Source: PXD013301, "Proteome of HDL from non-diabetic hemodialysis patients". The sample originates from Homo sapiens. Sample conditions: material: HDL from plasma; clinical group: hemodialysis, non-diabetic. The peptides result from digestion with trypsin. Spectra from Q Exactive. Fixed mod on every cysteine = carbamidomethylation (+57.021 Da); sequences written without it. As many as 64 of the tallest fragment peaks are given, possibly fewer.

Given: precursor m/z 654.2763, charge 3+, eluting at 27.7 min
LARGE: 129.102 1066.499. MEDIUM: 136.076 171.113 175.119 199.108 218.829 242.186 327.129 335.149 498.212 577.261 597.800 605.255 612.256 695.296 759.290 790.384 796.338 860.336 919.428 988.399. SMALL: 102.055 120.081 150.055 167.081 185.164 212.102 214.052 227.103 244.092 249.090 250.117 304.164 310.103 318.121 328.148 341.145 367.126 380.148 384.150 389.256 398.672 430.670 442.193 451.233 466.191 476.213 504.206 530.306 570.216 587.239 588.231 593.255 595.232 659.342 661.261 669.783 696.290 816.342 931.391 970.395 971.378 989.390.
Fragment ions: 102.055 (imm. E), 136.076 (imm. Y), 171.113 (a2), 175.119 (y1), 199.108 (b2), 212.102 (internal PN), 227.103 (internal PE), 244.092 (internal EN), 249.090 (internal TM(ox)), 318.121 (y2-NH3), 327.129 (internal PND), 328.148 (b3), 335.149 (y2), 341.145 (internal PEN), 380.148 (y5^2), 384.150 (internal PNDG), 398.672 (y6-CH4SO^2), 430.670 (y6^2), 442.193 (b4), 476.213 (internal LTM(ox)N), 498.212 (y3), 504.206 (internal PENY), 577.261 (a5), 587.239 (b5-H2O), 588.231 (b5-NH3), 595.232 (y4-NH3), 605.255 (b5), 612.256 (y4), 669.783 (y11-H2O^2), 695.296 (y5-CH4SO), 759.290 (y5), 796.338 (y6-CH4SO), 816.342 (b7), 860.336 (y6), 970.395 (b9-H2O), 971.378 (b9-NH3), 988.399 (b9)
Proposed peptides:
- TPENYPNDGLTM(ox)NYCR, confident, 99%
PTMs: oxidation on M12; Chemical formula: C81H121N23O30S2; Calculated mass: 1959.8091 Da; Precursor error: -1.0 ppm; Explained intensity: 59%; Backbone bonds with an ion: 12 of 15; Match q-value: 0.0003; Residues whose order the peaks leave open: T1-P2, P6-N7, D8-G9
Likely co-fragmented peptide: IKFEMEQNLR/2 at m/z 654.34, with 242.186 (b2), 389.256 (b3), 530.306 (y4), 659.342 (y5), 790.384 (y6), 919.428 (y7), 1066.499 (y8)